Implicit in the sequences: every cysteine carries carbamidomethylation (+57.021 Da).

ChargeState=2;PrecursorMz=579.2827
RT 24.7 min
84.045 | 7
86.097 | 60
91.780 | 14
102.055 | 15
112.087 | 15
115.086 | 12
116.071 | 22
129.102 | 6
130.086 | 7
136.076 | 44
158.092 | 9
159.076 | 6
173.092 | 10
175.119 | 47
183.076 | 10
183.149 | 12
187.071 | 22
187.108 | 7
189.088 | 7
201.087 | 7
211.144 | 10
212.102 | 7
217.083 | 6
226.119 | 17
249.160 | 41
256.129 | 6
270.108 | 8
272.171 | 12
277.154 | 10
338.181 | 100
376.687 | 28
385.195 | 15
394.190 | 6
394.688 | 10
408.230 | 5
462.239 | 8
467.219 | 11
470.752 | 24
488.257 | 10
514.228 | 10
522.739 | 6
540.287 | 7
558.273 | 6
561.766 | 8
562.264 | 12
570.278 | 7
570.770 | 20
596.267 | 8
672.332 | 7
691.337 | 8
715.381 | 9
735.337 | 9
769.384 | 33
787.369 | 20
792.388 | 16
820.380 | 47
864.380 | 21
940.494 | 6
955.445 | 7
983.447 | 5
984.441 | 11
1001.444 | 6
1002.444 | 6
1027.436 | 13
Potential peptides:
1. LYEREEYR (secure, 99%)
Formula: C51H76N14O17 | Error: -0.4 ppm | Explained intensity: 58% | Backbone bonds with an ion: 7 of 7 | Taxon: Mus musculus | Residues the ladder does not order: none
Annotated peaks:
| m/z | ion |
|---|---|
| 84.045 | imm. E-H2O |
| 86.097 | imm. L/I |
| 102.055 | imm. E |
| 112.087 | imm. R-NH3 |
| 136.076 | imm. Y |
| 158.092 | y1-NH3 |
| 175.119 | y1 |
| 249.160 | a2 |
| 277.154 | b2 |
| 338.181 | y2 |
| 376.687 | y5(2+) |
| 467.219 | y3 |
| 514.228 | y7-NH3(2+) |
| 522.739 | y7(2+) |
| 570.278 | precursor-H2O(2+) |
| 570.770 | precursor-NH3(2+) |
| 596.267 | y4 |
| 691.337 | b5 |
| 735.337 | y5-NH3 |
| 792.388 | a6 |
| 820.380 | b6 |
| 864.380 | y6-NH3 |
| 955.445 | a7 |
| 983.447 | b7 |
| 1027.436 | y7-NH3 |

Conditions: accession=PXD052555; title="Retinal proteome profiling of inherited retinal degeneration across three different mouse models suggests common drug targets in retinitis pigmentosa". The sample was taken from Mus musculus. Sample details: material: retina; genotype: Pde6b rd10 homozygous; health: retinitis pigmentosa model; time: postnatal day 38; setting: dark rearing to postnatal day 28, then cyclic light rearing for 9 days; sex: male. The enzyme used for digestion was trypsin. How were the spectra acquired? On Q Exactive, using HCD.